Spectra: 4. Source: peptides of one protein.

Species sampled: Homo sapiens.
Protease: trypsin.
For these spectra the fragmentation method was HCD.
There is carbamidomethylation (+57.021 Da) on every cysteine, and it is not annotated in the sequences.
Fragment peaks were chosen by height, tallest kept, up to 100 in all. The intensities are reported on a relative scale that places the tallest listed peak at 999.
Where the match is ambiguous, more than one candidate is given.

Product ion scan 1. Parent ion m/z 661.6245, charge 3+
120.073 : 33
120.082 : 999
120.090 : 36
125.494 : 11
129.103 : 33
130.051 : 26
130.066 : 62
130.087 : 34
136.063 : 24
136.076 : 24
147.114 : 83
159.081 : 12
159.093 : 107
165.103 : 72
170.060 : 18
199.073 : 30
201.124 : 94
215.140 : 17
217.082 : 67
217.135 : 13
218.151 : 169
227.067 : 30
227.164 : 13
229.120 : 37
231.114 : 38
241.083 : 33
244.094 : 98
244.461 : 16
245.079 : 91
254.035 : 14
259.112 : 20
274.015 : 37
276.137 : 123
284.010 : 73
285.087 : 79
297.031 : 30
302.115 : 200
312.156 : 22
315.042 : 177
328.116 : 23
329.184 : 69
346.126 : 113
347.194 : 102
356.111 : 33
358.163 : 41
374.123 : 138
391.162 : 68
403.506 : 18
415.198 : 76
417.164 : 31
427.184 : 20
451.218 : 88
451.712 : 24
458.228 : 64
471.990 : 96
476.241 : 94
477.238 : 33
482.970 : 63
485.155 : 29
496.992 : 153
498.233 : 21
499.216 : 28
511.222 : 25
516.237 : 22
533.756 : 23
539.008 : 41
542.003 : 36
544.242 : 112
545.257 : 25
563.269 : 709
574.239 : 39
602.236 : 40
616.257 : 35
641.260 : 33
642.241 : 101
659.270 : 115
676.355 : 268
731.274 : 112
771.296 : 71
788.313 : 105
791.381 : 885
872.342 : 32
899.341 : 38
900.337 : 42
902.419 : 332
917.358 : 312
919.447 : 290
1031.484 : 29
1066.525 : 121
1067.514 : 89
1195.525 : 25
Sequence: WDLEDEEFQDISEEAK
Est. probability: 0.99
Other possibilities: n/a
Peak labels: y1 147.114; y2 218.151; y3 347.194; y4 476.241; y5 563.269; y6 676.355; y7 791.381; y8 919.447; y9++ 533.756; b2 302.115; b3 415.198; b4 544.242; b5 659.270; b6 788.313; b7 917.358; y1-H2O 129.103; y1-NH3 130.087; y2-NH3 201.124; y3-H2O 329.184; y4-H2O 458.228; y5-H2O 545.257; y8-NH3 902.419; y8-H2O++ 451.218; y8-NH3++ 451.712; b5-H2O 641.260; b7-H2O 899.341; int(SE-H2O) 199.073; int(SE) 217.082; int(ED-H2O) 227.067; int(DL) 229.120; int(QD) 244.094; int(ED) 245.079; int(FQ) 276.137; int(SEE-H2O) 328.116; int(SEE) 346.126; int(EDE-H2O) 356.111; int(DLE) 358.163; int(EDE) 374.123; int(FQD) 391.162; int(SEEA) 417.164; imm. F 120.082; imm. W 159.093; b7-H2O iso1 900.337

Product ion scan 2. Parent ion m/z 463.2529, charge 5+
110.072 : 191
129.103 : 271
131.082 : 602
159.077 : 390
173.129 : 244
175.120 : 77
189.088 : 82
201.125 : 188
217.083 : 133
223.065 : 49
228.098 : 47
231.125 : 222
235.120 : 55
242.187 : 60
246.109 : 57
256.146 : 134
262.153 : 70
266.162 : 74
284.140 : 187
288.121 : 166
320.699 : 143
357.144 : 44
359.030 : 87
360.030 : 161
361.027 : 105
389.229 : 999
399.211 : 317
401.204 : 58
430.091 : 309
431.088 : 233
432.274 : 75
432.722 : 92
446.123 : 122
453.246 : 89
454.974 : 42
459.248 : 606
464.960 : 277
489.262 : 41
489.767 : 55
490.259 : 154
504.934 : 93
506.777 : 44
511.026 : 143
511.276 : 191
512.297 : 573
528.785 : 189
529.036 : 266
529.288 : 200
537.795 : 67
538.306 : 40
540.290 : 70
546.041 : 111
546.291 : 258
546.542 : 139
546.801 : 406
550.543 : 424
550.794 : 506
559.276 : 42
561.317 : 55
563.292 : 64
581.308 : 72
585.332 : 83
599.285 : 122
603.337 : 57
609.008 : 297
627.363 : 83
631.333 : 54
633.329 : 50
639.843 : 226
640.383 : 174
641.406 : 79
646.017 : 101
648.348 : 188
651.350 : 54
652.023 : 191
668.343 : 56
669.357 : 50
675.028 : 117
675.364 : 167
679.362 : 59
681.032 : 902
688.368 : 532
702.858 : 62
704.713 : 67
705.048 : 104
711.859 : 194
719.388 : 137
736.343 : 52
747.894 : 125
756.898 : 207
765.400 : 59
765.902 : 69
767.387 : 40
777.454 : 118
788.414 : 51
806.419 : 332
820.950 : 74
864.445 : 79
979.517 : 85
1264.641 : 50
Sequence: ISASEALKHPWLSDHKLHSR
Est. probability: 0.99
Other possibilities: n/a
Peak labels: y1 175.120; y2 262.153; y3 399.211; y4 512.297; y5++ 320.699; y6 777.454; y6++ 389.229; y8 979.517; y8++ 490.259; y9++ 546.801; y10++ 639.843; y11++ 688.368; y11+++ 459.248; y12++ 756.898; y12+++ 504.934; y13++ 820.950; y14+++ 585.332; y15+++ 609.008; y16+++ 652.023; y17+++ 681.032; y18+++ 704.713; b2 201.125; b6 559.276; y9-H2O++ 537.795; y10-NH3++ 631.333; y11-H2O++ 679.362; y12-H2O++ 747.894; a2 173.129; int(SA-CO) 131.082; int(SA) 159.077; int(SE-CO) 189.088; int(SE) 217.083; int(SAS-H2O) 228.098; int(HP) 235.120; int(LK) 242.187; int(SAS) 246.109; int(PW-CO) 256.146; int(KH) 266.162; int(PW) 284.140; int(ASE) 288.121; int(SEAL) 401.204; int(PWLSD) 599.285; int(PWLSDH) 736.343; imm. H 110.072; y18+++ iso1 705.048

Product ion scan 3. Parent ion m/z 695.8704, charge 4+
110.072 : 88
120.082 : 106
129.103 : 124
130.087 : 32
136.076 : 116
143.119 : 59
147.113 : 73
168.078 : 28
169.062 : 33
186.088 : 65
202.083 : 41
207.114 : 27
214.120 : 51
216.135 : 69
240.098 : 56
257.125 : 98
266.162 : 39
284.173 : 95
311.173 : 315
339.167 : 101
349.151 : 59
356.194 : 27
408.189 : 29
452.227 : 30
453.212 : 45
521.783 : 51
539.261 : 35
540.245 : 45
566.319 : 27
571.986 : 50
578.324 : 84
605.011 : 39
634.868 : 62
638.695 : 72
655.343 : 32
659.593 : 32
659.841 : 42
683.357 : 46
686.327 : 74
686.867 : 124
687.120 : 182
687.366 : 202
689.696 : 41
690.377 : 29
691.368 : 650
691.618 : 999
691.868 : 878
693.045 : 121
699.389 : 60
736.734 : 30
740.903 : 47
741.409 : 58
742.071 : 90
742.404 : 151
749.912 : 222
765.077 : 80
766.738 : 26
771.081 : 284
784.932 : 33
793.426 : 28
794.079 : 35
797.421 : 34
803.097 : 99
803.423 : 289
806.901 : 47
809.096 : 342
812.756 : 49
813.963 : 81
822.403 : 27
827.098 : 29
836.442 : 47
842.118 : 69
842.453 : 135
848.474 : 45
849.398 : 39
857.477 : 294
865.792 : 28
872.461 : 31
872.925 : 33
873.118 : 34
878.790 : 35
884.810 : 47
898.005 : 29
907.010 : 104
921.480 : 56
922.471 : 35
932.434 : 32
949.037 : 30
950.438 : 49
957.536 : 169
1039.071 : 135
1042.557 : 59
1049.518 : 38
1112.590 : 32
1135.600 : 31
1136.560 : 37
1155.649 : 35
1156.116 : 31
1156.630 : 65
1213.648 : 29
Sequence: QGAVNSFYTVSKTEILGGGRFGQVHK
Est. probability: 0.99
Other possibilities: n/a
Peak labels: y1 147.113; y2 284.173; y10 1042.557; y10++ 521.783; y11 1155.649; y11++ 578.324; y12++ 634.868; y13++ 699.389; y14++ 749.912; y15++ 813.963; y16++ 857.477; y16+++ 571.986; y17++ 907.010; y17+++ 605.011; y18++ 957.536; y18+++ 638.695; y19++ 1039.071; y19+++ 693.045; y20+++ 742.071; y21++ 1156.116; y21+++ 771.081; y22+++ 809.096; y23+++ 842.118; y24+++ 865.792; y25+++ 884.810; b2 186.088; b3 257.125; b4 356.194; b25+++ 878.790; y1-H2O 129.103; y1-NH3 130.087; y2-H2O 266.162; y14-H2O++ 740.903; y16-H2O++ 848.474; y17-H2O++ 898.005; b2-H2O 168.078; b2-NH3 169.062; b3-NH3 240.098; b4-NH3 339.167; b5-H2O 452.227; b5-NH3 453.212; b6-H2O 539.261; b6-NH3 540.245; b7-H2O 686.327; b8-H2O 849.398; b9-H2O 950.438; b10-H2O 1049.518; parent-H2O++++ 691.368; parent-NH3++++ 691.618; int(NS) 202.083; int(VN) 214.120; int(SK) 216.135; int(NSF) 349.151; imm. H 110.072; imm. F 120.082; imm. Y 136.076; parent-NH3++++ iso1 691.868; y14-H2O++ iso1 741.409; y20+++ iso1 742.404; y23+++ iso1 842.453

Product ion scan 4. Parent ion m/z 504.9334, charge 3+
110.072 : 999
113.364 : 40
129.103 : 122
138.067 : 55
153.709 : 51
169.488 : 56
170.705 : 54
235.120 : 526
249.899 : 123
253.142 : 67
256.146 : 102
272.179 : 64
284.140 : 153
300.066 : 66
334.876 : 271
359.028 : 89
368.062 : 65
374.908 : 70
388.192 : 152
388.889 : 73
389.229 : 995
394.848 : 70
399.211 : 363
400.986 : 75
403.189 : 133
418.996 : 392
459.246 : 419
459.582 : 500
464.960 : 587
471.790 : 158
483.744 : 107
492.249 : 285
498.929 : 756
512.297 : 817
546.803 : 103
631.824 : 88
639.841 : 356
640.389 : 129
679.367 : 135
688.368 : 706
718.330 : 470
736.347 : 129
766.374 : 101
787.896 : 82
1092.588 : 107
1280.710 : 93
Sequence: HPWLSDHKLHSR
Est. probability: 0.99
Other possibilities: n/a
Peak labels: y3 399.211; y4 512.297; y5 640.389; y6++ 389.229; y9 1092.588; y9++ 546.803; y10++ 639.841; y11++ 688.368; y11+++ 459.246; b2 235.120; b6 736.347; y11-H2O++ 679.367; b3-H2O 403.189; b6-H2O 718.330; b8-H2O++ 492.249; parent-H2O+++ 498.929; int(PW-CO) 256.146; int(PW) 284.140; imm. H 110.072; y11+++ iso1 459.582

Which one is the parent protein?
Myosin light chain kinase family member 4 (MYLK4, Q86YV6).

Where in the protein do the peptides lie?
QGAVNSFYTVSKTEILGGGRFGQVHK (97-122), WDLEDEEFQDISEEAK (320-335), ISASEALKHPWLSDHKLHSR (350-369), HPWLSDHKLHSR (358-369).

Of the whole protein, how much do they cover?
The covered part amounts to 62 of 388 residues (16%).